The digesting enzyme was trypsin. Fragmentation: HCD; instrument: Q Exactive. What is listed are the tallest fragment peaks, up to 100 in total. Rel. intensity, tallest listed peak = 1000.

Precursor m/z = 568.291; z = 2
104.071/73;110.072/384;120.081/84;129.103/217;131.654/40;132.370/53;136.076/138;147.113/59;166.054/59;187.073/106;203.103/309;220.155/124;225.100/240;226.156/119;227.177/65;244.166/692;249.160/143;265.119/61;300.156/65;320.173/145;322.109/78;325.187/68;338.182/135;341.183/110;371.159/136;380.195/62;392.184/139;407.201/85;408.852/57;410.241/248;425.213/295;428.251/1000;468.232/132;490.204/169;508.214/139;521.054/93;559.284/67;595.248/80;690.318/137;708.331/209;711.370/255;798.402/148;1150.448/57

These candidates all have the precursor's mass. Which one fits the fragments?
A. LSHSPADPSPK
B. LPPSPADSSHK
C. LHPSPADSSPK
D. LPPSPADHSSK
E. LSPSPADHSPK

Result: A, LSHSPADPSPK. Tally of matched b and y ions: 9 for A, 1 for B, 2 for C, 1 for D and 3 for E.

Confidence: 99%
Identified fragments:
ion	m/z
y1	147.113
y2	244.166
y4	428.251
y7	711.370
y8	798.402
y9++	468.232
b3	338.182
b4	425.213
b7	708.331
y1-H2O	129.103
y2-H2O	226.156
y4-H2O	410.241
b3-H2O	320.173
b4-H2O	407.201
b7-H2O	690.318
p-H2O++	559.284
internal AD	187.073
internal SH	225.100
internal SPAD	371.159
Imm-H	110.072